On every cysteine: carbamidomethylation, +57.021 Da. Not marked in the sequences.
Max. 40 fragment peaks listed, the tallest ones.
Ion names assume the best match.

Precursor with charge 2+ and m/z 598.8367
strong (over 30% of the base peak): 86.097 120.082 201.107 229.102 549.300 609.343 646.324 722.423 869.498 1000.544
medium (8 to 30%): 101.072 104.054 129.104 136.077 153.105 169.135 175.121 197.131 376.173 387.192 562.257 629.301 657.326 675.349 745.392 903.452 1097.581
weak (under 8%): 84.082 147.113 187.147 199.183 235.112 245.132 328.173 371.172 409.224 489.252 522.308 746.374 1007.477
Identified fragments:
86.097 → imm(L/I)
869.498 → y_7
120.082 → imm(F)
1000.544 → y_8
722.423 → y_6
201.107 → internal PM-CO
609.343 → y_5
549.300 → y_9^2
229.102 → internal PM
197.131 → b_2
376.173 → internal PMF
169.135 → a_2
104.054 → imm(M)
1097.581 → y_9
175.121 → y_1
235.112 → internal FS
522.308 → y_4
328.173 → b_3
409.224 → y_3
ID: VPMFLSLFSR [near certain, 99%]
Formula: C57H89N13O13S; Calculated mass: 1195.6424 Da; Error: +13.8 ppm; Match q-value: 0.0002; Taxon: Homo sapiens; Measured neutral mass: 1195.659 Da; Cleavage: one end was not made by the enzyme

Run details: Organism(s): Homo sapiens. Recorded for this sample: strain: HK-2; material: cells. Protease for the digest: trypsin. MS2 spectra: HCD, acquired on Q Exactive.